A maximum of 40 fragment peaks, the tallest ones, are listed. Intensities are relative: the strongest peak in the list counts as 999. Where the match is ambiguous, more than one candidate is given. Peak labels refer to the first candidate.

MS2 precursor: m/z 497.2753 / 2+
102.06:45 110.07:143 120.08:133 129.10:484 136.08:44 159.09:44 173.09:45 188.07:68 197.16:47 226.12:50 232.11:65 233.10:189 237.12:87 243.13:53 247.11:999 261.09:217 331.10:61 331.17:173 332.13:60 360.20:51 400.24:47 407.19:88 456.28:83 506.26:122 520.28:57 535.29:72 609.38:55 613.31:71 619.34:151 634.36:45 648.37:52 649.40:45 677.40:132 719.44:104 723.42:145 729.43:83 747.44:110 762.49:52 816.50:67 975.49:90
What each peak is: 247.11 = y2, 360.20 = y3, 407.19 = b3, 535.29 = b4, 634.36 = b5, 747.44 = b6, 729.43 = b6-H2O, 719.44 = a6, 456.28 = internal DKVL, 506.26 = internal YDKV, 136.08 = imm Y
Leading candidate: KYDKVLPM [99%]
Chemical formula: C46H76N10O12S
Theoretical neutral mass: 992.5365 Da
Precursor error: -0.4 ppm
Cleavages seen: 4 of 7
From protein: Probable ornithine aminotransferase, mitochondrial (oatr-1, Q18040)
Protein's organism: Caenorhabditis elegans
Peptide ends: one end was not made by the enzyme
Residues whose order the peaks leave open: K1-D3, P7-M8

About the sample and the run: Biological source: Caenorhabditis elegans. Sample details: strain: syp-4::ha(ie29); gfp::cosa-1(meIs8); genotype: HA-tagged SYP-4, GFP-tagged COSA-1; material: meiotic nuclei from germline; time: young adult (48 hours after L1); medium: peptone-enriched nematode growth medium with E. coli OP50; treatment: bait: anti-HA antibody (SYP-4::HA); extract: anti-HA immunoprecipitation, in-gel digestion. The sample was digested using chymotrypsin.